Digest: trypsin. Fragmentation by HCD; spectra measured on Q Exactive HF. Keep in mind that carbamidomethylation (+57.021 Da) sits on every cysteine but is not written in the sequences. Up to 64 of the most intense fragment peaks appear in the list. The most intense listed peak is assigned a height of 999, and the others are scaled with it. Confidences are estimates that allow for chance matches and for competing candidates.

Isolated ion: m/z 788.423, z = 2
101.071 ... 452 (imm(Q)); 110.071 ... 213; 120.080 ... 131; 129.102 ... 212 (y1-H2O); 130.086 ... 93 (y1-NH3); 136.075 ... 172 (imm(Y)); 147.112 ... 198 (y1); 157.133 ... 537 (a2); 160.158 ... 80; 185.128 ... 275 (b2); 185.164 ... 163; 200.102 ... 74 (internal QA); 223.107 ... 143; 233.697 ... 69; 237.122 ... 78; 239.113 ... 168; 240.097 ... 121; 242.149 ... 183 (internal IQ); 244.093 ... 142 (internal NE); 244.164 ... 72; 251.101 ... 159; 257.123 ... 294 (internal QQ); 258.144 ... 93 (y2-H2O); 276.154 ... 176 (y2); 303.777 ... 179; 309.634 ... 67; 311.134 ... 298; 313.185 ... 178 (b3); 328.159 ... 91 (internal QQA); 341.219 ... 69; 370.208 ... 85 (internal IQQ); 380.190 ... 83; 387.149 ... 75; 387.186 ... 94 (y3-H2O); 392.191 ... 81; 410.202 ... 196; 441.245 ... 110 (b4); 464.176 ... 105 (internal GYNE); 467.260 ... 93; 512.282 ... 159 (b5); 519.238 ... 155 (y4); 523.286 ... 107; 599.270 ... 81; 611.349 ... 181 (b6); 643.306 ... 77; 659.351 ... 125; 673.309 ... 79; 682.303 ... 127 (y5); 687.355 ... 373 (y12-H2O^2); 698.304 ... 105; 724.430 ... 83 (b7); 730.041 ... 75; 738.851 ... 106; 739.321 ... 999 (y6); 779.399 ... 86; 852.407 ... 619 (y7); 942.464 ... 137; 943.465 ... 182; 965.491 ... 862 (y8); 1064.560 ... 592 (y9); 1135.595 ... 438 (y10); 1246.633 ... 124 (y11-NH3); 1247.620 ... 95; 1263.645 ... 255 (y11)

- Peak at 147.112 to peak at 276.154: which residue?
  The gap amounts to 129.042; the matching residue is glutamate (E) at residue mass 129.043.

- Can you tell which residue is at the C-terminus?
  Lysine, i.e. K.

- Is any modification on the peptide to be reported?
  No, none.

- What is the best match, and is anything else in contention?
  AIQQAVLLGYNEEK 0.99